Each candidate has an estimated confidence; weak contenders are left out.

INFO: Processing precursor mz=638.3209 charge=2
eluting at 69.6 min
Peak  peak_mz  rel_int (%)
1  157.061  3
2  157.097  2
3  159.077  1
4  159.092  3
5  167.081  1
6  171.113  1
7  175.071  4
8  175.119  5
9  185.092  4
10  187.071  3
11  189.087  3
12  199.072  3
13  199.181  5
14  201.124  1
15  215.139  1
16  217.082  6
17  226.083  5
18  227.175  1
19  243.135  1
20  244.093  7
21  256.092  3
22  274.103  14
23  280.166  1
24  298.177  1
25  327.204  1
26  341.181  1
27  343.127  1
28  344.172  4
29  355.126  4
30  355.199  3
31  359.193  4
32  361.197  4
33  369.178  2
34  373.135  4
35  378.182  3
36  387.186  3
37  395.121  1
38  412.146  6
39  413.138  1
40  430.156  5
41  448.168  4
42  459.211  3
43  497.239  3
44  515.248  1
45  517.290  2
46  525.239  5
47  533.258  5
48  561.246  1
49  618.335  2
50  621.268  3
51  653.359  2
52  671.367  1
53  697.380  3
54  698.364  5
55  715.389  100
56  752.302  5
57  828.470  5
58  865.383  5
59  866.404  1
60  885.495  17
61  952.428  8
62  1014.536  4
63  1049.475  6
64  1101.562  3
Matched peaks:
- y1, 175.119
- y2, 361.197
- y4, 517.290
- y5, 618.335
- y6, 715.389
- y7, 828.470
- y8, 885.495
- y9, 1014.536
- y10, 1101.562
- b2, 175.071
- b5, 448.168
- b6, 561.246
- y2-NH3, 344.172
- y6-H2O, 697.380
- y6-NH3, 698.364
- b2-H2O, 157.061
- b3-H2O, 244.093
- b4-H2O, 373.135
- b5-H2O, 430.156
- a6, 533.258
- int(GV), 157.097
- int(TG), 159.077
- int(GI), 171.113
- int(EG), 187.071
- int(SE-CO), 189.087
- int(SE-H2O), 199.072
- int(SE), 217.082
- int(SEG-H2O), 256.092
- int(SEG), 274.103
- int(PTGV), 355.199
- int(SEGI), 387.186
- Imm-W, 159.092
Proposed sequence: SSSEGIPTGVWR
Probability correct: 99%
Modifications: none
Elemental formula: C55H86N16O19
Theoretical neutral mass: 1274.6255 Da
Mass error: +1.4 ppm
Bond coverage: 9 of 11
From protein: Uncharacterized protein (THAPSDRAFT_24491, B8CAC6)
Protein positions: 97-108
Precursor neutral mass: 1274.627 Da
Order taken from the database: G9-V10

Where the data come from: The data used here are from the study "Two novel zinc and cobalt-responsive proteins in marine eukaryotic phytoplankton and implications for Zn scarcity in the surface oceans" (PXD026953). Sample details: organism: Thalassiosira pseudonana; strain: CCMP1335; material: whole cells; treatment: cobalt added (no zinc); time: log phase; medium: EDTA-buffered trace metal seawater medium. Protein digestion was performed with trypsin. The data come from Q Exactive.